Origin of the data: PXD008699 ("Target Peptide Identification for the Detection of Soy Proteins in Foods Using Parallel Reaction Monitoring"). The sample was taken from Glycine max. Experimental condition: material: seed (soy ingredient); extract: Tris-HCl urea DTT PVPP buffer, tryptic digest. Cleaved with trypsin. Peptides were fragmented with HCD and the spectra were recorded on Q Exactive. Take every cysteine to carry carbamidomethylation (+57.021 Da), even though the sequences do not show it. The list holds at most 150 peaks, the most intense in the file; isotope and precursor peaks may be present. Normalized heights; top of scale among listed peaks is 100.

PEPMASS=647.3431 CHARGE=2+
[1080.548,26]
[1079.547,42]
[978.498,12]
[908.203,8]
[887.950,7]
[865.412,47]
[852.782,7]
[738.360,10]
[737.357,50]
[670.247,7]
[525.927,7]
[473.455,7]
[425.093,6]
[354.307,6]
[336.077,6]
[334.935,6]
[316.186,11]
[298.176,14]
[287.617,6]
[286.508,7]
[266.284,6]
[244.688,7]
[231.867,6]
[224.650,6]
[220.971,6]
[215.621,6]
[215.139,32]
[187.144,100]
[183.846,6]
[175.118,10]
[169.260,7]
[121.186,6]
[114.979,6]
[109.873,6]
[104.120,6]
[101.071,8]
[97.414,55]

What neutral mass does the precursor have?
It comes to 1292.672 Da, via (m/z − 1.00728) × 2.

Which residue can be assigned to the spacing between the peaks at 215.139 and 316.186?
gap=101.047; residue=threonine (T); residue mass=101.048

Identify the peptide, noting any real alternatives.
TITLQGEYNVR
Conf.: near certain

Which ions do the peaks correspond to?
187.144 is a2, 737.357 is y6, 865.412 is y7, 1079.547 is y9, 215.139 is b2, 1080.548 is y9+i, 298.176 is b3-H2O, 978.498 is y8, 316.186 is b3, 738.360 is y6+i, 175.118 is y1, 101.071 is Q immonium

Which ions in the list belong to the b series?
b2 and b3.

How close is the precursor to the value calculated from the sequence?
Calculation gives m/z 647.3435, hence an error of -0.6 ppm.

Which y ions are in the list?
y1, y6, y7, y8 and y9.